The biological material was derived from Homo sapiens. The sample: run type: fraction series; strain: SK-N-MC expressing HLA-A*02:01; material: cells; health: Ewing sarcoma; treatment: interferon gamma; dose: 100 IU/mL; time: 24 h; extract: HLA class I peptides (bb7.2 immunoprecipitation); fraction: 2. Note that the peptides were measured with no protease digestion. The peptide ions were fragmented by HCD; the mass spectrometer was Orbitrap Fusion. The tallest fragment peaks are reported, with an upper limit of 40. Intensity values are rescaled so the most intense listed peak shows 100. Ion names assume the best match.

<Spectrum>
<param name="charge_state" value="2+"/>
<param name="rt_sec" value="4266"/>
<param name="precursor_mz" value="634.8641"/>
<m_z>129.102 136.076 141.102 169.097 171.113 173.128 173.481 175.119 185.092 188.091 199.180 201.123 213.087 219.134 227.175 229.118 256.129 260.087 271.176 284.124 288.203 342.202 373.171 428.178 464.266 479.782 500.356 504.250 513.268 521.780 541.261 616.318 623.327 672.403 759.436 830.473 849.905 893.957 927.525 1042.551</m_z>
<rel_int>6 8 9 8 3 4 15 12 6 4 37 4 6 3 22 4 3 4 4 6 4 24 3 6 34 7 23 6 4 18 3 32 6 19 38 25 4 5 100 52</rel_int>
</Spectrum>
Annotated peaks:
- internal-PA-CO, 141.102
- internal-PA, 169.097
- y1, 175.119
- internal-DP-CO, 185.092
- a2, 199.180
- internal-LD-CO, 201.123
- internal-DP, 213.087
- b2, 227.175
- internal-LD, 229.118
- internal-PAS, 256.129
- internal-SGD, 260.087
- y2-NH3, 271.176
- internal-DPA, 284.124
- y2, 288.203
- b3, 342.202
- internal-SGDL, 373.171
- internal-PASGD, 428.178
- y9++, 464.266
- y4, 500.356
- y10-NH3++, 513.268
- y10++, 521.780
- internal-PASGDL, 541.261
- y6, 672.403
- y7, 759.436
- y8, 830.473
- y9, 927.525
- y10, 1042.551
Interpretation: LLDPASGDLVIR (high)
Modifications: none
Theoretical neutral mass: 1267.7136 Da
Backbone bonds with an ion: 8 of 11
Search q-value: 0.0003
Protein match: Kinesin-like protein KIF22 (KIF22, Q14807)
Residues: 187-198
Neutral mass: 1267.714 Da
Order not shown by the fragments: G7-D8, L9-V10